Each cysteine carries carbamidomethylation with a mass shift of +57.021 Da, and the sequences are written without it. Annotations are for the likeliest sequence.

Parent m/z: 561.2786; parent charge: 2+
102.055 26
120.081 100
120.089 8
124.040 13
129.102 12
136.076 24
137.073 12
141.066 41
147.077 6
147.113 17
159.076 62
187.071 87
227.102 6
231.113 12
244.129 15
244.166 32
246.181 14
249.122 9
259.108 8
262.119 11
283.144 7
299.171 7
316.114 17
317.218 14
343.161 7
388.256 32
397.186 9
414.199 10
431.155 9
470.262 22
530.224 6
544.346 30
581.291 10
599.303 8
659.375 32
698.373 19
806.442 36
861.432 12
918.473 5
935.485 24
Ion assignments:
102.055  imm(E)
120.081  imm(F)
129.102  y(1)-18
147.113  y(1)
159.076  a(2)
187.071  b(2)
244.166  y(5)(2+)
246.181  y(2)
299.171  internal-GVAA
316.114  b(3)
317.218  y(3)
343.161  internal-DGVA
388.256  y(4)
544.346  y(6)
659.375  y(7)
806.442  y(8)
935.485  y(9)
Interpretation: GEEFDGVAAVK [0.99]
From protein: Delta(24)-sterol reductase (LOC112284728, A9SWY7)
Protein positions: 472-482
Taxon: Physcomitrium patens
Measured neutral mass: 1120.543 Da
Order not fixed by the main ion series: G1-E2

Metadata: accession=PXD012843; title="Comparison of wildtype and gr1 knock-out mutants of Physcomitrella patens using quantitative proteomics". The sample originates from Physcomitrium patens. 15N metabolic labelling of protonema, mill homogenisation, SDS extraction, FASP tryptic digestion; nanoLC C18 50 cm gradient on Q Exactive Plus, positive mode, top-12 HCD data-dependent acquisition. Sample details: material: protonema; treatment: low light; mixed genotypes: wild type background (plastid roGFP2 sensor line) and gr1 knockout. The protein sample was treated with trypsin for digestion. Fragmentation type: HCD.